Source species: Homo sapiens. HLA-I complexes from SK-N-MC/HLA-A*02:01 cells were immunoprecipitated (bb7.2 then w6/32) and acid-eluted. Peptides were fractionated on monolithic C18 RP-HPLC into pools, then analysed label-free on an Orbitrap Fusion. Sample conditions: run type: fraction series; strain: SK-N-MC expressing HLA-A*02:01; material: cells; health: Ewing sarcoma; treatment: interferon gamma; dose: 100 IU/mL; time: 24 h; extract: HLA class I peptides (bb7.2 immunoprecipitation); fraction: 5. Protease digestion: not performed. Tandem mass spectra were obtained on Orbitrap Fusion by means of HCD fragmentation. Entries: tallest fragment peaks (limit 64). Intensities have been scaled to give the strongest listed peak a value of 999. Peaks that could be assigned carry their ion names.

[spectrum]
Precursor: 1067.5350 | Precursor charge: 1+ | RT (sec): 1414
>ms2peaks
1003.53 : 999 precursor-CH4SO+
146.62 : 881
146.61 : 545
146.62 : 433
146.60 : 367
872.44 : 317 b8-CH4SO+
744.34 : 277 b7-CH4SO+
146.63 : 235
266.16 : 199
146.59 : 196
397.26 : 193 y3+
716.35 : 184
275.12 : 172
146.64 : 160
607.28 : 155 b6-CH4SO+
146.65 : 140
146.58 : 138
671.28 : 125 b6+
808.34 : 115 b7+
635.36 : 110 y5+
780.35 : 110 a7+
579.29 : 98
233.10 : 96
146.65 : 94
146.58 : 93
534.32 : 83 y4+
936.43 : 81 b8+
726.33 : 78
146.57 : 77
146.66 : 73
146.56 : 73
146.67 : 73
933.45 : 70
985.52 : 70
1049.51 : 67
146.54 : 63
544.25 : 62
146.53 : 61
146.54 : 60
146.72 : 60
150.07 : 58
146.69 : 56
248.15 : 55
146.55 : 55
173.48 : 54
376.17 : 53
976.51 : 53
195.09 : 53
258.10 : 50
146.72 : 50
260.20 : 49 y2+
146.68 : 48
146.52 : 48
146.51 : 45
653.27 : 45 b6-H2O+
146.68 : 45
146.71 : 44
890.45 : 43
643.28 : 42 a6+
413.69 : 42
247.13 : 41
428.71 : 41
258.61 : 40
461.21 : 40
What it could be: {"GM(ox)LDTHHKL": 0.90}
Modified residues: oxidation on M2 | Formula: C45H74N14O14S | Matched intensity: 31% | Backbone bonds with an ion: 5 of 8 | Protein: Eukaryotic translation initiation factor 5 (EIF5, P55010) | Taxon: Homo sapiens | Order taken from the database: G1-D4